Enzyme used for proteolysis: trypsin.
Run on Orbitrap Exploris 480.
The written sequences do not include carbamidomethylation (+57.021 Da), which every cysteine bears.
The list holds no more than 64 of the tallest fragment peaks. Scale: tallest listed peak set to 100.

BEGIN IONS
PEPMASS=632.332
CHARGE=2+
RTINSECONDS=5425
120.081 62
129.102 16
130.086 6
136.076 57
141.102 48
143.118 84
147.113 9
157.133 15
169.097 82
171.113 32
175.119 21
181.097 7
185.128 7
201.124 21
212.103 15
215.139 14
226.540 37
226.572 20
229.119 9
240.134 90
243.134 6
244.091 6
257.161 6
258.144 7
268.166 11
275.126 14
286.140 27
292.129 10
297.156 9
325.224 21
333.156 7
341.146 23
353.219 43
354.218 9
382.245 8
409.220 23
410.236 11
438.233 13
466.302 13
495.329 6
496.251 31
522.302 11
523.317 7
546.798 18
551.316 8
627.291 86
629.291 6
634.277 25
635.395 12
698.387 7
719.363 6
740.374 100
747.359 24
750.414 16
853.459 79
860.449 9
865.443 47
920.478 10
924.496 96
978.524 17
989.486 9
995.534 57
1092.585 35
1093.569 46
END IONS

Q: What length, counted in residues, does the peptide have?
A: Residues: 11.

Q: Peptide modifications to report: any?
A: The answer is no.

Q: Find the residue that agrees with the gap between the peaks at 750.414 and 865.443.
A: The interval measures 115.029 and matches aspartate (D), residue mass 115.027.

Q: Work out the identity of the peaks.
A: 136.08: Y immonium; 143.12: a2; 171.11: b2; 175.12: y1; 258.14: a3; 286.14: b3; 409.22: y3; 522.30: y4; 635.40: y5; 750.41: y6; 865.44: y7; 978.52: y8

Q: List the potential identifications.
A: {"GLDIDDLIAYR": 0.99}

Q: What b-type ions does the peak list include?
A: b2 and b3.

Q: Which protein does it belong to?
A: Glutamate dehydrogenase (Ferpe_1357, H9UD41), residues 261 to 271.

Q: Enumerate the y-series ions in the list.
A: y1, y3, y4, y5, y6, y7 and y8.